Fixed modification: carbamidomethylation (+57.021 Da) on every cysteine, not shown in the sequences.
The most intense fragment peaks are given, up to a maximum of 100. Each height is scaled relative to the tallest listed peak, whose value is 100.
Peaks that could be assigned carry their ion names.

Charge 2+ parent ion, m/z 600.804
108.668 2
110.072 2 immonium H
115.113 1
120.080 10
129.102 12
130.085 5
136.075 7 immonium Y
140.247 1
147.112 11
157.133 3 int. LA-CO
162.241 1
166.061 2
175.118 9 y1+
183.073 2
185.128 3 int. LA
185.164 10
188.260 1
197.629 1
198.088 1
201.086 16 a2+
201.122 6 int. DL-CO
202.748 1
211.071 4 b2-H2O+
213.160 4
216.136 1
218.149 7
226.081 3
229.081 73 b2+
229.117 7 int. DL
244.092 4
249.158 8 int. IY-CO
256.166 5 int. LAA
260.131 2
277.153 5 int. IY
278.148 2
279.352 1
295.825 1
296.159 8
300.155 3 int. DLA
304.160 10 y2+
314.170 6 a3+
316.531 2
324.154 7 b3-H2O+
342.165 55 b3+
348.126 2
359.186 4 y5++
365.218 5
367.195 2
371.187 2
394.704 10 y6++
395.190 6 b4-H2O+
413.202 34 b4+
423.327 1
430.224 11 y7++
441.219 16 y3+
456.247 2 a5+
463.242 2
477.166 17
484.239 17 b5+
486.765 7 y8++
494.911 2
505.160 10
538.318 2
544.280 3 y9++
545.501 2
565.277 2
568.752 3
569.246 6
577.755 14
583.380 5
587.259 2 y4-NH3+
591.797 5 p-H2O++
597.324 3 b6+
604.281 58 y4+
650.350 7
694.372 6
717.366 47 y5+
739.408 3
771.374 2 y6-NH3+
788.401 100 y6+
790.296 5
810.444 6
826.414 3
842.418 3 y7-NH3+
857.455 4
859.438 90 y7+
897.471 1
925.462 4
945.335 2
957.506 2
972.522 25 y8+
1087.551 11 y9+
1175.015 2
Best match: [Acetyl]-ADLAAIYHER
Chance of being right: 99%
Modifications: acetylation on the N-terminus
Chemical formula: C53H81N15O17
Explained intensity: 75%
Bonds covered: 9 of 9
Organism: Homo sapiens
Measured neutral mass: 1199.593 Da

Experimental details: Taxonomy: Homo sapiens. The sample was digested using trypsin. Fragmented by HCD.